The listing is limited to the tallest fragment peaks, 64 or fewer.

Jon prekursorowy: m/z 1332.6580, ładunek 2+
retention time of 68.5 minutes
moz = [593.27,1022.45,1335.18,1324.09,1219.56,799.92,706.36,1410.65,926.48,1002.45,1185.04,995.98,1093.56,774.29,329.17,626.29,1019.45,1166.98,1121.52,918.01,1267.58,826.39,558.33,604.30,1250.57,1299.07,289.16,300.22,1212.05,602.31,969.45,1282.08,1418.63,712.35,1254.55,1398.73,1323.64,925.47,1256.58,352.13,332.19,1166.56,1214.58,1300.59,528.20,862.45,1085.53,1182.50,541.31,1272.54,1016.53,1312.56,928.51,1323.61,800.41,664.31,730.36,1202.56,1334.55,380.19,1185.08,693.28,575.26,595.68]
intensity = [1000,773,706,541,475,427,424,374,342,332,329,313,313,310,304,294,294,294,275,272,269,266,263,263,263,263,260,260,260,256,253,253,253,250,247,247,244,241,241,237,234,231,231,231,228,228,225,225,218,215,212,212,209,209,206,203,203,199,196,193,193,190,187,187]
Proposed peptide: LVAC[Carbamidomethyl]GSQNGTLTLVEVSDNLC[Carbamidomethyl]TQGK (fairly high)
Modified residues: carbamidomethylation on C4 and carbamidomethylation on C21
Formula: C109H186N32O41S2
Theoretical neutral mass: 2663.2895 Da
Intensity explained: 21%
Cleavages seen: 7 of 24
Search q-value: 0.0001
From protein: Uncharacterized protein (BJG266_LOCUS12920, A0A814CV75)
Neutral mass: 2663.301 Da
Residues the ladder does not order: L1-T12, L13-V14, S17-N19, C21-T22, Q23-K25
Peak identities:
593.27  y5+
1022.45  y9+
706.36  y6+
1121.52  y10+
1267.58  y24-NH3++
1250.57  y11+
1323.64  precursor-H2O++
332.19  y3+
1202.56  b12+
575.26  y5-H2O+

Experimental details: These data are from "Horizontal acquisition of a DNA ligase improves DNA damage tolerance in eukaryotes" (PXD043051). The specimen is from Adineta vaga. Sample details: material: whole animal soluble protein extract. Proteins were cut into peptides with trypsin. Data acquired on timsTOF Pro.